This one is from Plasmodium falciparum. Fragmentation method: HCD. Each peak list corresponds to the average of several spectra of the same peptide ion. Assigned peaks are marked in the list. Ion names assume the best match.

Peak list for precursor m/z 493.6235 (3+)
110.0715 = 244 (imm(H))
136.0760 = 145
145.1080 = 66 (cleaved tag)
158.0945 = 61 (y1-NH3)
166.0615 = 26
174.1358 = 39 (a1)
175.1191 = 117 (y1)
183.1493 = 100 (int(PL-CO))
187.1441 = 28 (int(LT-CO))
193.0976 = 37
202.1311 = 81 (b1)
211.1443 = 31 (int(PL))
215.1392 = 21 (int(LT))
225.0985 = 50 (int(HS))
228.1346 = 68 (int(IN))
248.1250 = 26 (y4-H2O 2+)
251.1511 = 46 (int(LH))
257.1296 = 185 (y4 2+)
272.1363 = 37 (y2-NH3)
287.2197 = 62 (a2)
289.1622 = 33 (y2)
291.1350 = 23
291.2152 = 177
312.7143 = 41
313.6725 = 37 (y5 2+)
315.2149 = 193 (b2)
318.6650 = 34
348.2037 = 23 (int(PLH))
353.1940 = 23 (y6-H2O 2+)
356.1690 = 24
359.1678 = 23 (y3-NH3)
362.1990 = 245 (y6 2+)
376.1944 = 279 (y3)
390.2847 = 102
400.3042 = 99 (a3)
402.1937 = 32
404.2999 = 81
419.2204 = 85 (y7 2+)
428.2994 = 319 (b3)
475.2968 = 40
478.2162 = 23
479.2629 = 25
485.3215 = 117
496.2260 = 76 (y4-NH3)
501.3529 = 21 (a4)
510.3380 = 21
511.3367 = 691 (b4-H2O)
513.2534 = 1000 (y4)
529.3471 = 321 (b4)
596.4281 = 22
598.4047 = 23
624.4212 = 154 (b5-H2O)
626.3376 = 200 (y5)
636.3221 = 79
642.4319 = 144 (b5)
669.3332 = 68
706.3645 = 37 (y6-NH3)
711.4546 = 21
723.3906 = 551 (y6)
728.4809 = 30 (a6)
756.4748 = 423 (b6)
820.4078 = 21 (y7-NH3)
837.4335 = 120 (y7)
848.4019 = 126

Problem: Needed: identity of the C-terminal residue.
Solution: Arginine, written R.

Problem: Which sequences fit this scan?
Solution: [iTRAQ4plex]-GLLTINPLHSNR - 0.99

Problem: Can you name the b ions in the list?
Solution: b1, b2, b3, b4, b5 and b6.